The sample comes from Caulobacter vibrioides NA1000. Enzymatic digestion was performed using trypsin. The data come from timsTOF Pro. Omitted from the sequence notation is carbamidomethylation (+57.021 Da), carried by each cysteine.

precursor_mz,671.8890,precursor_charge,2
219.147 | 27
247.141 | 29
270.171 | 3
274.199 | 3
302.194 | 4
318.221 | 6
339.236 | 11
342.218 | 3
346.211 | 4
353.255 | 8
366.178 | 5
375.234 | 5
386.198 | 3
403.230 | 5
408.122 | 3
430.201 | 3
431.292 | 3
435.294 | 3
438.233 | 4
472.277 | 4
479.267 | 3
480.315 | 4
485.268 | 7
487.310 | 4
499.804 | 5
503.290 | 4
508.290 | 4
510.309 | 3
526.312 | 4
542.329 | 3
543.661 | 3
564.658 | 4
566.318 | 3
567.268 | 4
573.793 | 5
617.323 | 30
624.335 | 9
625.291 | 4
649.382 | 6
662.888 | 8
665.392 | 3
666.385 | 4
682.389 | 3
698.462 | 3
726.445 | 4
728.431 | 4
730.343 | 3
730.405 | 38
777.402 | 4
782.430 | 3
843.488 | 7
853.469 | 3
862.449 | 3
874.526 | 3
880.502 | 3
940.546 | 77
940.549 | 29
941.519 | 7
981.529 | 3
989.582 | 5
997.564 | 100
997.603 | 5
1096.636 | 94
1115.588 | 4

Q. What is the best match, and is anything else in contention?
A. FVVGPILNADVAK
Confidence in the match: confident
Lower-ranked matches: n/a

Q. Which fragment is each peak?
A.
y(5)	503.290
y(6) +N	617.323
y(7) +L	730.405
y(8) +I	843.488
y(9) +P	940.546
y(10) +G	997.564
y(11) +V	1096.636
b(2) +FV	247.141
b(3) +V	346.211
b(4) +G	403.230
b(7) +PIL	726.445
y(5)-H2O	485.268
a(2)	219.147
a(3)	318.221
a(4)	375.234
precursor-H2O++	662.888
int(PILNAD)	624.335

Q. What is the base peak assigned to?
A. m/z 997.564 is due to y(10), that is, the last 10 residues (GPILNADVAK), charge 1+.

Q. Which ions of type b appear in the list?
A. b2, b3, b4 and b7.

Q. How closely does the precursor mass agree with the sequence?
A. We calculate m/z 671.8901, so the error is -1.6 ppm.

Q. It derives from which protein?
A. 4-hydroxy-2-oxoglutarate aldolase/2-dehydro-3-deoxyphosphogluconate aldolase (CCNA_01562, A0A0H3C6Y5), residues 94 to 106.